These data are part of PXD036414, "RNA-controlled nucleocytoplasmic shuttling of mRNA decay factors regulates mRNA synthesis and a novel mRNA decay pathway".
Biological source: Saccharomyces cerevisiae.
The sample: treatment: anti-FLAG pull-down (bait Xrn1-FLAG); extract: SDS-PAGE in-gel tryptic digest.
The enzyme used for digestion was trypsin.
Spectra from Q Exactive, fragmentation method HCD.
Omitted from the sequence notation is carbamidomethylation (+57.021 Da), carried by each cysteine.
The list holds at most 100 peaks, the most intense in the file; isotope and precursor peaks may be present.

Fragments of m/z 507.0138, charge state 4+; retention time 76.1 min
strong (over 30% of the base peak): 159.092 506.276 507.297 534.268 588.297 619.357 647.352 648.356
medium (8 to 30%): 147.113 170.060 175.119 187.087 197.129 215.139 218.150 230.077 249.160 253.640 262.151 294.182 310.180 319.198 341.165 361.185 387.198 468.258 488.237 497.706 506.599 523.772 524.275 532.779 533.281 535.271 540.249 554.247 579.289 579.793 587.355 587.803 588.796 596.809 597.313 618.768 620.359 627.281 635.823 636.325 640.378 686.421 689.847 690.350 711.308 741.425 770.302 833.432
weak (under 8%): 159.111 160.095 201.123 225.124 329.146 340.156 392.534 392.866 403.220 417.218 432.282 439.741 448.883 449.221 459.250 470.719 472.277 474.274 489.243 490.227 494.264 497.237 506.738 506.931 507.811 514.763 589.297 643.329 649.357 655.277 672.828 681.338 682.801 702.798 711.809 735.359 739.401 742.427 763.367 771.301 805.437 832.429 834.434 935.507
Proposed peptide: TREFLWQEGHTAHLTAK (99%)
Modifications: none
Bonds covered: 13 of 16
From protein: Putative proline--tRNA ligase YHR020W (YHR020W, P38708)
Organism: Saccharomyces cerevisiae
Precursor neutral mass: 2024.026 Da
Explained peaks: 147.113 -> y1, 159.092 -> imm W, 160.095 -> imm W 13C, 197.129 -> internal LT-18, 201.123 -> y2-17, 215.139 -> internal LT, 218.150 -> y2, 319.198 -> y3, 387.198 -> b3, 417.218 -> b6^2, 432.282 -> y4, 439.741 -> y8^2, 459.250 -> y9-18^2, 468.258 -> y9^2, 506.276 -> a4, 523.772 -> y10-18^2, 524.275 -> y10-18^2 13C, 532.779 -> y10^2, 533.281 -> y10^2 13C, 534.268 -> b4, 535.271 -> b4 13C, 587.803 -> y11-18^2, 588.297 -> y11-17^2, 588.796 -> y11-17^2 13C, 589.297 -> y11-17^2 13C2, 596.809 -> y11^2, 597.313 -> y11^2 13C, 619.357 -> a5, 620.359 -> a5 13C, 640.378 -> y6, 647.352 -> b5, 648.356 -> b5 13C, 649.357 -> b5 13C2, 681.338 -> y12-17^2, 689.847 -> y12^2, 690.350 -> y12^2 13C, 741.425 -> y7, 742.427 -> y7 13C, 805.437 -> a6, 833.432 -> b6, 834.434 -> b6 13C, 935.507 -> y9